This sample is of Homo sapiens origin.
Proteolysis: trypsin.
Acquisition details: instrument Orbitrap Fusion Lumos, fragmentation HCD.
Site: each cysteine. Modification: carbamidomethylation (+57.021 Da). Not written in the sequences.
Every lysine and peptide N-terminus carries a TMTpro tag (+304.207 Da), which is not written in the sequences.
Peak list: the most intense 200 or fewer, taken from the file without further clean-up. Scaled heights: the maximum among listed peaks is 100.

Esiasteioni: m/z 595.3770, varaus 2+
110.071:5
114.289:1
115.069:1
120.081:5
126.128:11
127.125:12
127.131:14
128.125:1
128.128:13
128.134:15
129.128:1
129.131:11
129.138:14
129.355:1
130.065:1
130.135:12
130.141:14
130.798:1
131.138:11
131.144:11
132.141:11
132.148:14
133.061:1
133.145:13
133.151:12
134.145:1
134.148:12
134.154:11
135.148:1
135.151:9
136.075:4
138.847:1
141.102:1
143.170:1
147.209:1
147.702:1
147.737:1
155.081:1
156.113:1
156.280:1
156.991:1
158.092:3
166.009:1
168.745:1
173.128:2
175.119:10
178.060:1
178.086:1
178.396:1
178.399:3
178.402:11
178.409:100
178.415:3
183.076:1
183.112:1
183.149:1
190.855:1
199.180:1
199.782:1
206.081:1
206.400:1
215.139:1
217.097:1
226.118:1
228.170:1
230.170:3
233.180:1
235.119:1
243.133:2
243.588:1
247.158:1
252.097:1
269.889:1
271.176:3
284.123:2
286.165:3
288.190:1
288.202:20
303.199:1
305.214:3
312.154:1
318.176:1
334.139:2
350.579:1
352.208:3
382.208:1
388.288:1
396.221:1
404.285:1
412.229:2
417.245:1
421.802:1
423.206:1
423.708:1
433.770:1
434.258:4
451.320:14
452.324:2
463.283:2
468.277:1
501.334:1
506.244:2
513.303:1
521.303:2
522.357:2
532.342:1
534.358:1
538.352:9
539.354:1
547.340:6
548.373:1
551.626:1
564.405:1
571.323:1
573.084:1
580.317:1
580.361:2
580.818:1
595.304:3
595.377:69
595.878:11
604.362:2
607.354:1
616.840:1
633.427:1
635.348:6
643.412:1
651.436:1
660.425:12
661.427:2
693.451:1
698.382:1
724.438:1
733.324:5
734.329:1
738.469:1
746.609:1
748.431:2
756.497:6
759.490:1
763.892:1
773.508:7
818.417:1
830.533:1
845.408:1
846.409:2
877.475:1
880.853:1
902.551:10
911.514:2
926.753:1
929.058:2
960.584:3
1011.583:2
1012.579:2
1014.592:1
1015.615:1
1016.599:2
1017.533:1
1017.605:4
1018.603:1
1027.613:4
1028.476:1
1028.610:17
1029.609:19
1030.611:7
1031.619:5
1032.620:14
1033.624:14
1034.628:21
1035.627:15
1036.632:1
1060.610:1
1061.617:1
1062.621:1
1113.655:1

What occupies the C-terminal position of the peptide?
Arginine, R.

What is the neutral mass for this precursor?
1188.739 Da; that is (m/z − 1.00728) times 2.

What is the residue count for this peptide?
7 residues.

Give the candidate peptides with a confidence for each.
1. ELLLELR, 0.99

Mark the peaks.
parent²⁺ at 595.377, y2 at 288.202, tag reporter at 128.134, tag reporter at 127.131, tag reporter at 132.148, tag reporter at 130.141, tag reporter at 129.138, tag reporter at 133.145, tag reporter at 128.128, tag reporter at 127.125, tag reporter at 130.135, tag reporter at 134.148, b3 at 660.425, tag reporter at 133.151, tag reporter at 129.131, tag reporter at 134.154, tag reporter at 131.144, tag reporter at 126.128, parent²⁺ M+1 at 595.878, tag reporter at 132.141, tag reporter at 131.138, b5 at 902.551, y1 at 175.119, tag reporter at 135.151, b4 at 773.508, y6 at 756.497, b2 at 547.340, b1 at 434.258, intact tag at 305.214, y2-NH3 at 271.176, y1-NH3 at 158.092, b3 M+1 at 661.427, y3 at 417.245, y4-NH3 at 513.303, tag reporter at 134.145, y5 at 643.412, tag reporter at 128.125, tag reporter at 129.128, tag reporter at 135.148

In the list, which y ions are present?
y1, y2, y3, y5 and y6.